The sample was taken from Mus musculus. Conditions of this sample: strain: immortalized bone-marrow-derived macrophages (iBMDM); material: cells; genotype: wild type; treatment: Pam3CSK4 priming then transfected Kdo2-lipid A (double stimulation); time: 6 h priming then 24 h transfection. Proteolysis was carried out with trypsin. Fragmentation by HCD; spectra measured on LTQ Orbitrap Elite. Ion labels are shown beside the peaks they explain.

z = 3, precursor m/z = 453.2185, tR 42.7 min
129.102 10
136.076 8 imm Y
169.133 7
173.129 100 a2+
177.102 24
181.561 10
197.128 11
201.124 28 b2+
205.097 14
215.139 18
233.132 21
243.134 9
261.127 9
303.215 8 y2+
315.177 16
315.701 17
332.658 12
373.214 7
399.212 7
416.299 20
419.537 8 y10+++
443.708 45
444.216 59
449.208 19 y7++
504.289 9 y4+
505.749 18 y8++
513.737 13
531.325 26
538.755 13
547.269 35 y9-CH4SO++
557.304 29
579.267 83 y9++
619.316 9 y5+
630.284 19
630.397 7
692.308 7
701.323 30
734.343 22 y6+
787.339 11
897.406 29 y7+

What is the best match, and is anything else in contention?
- TVM(+15.99)LYDDSNKR: 0.99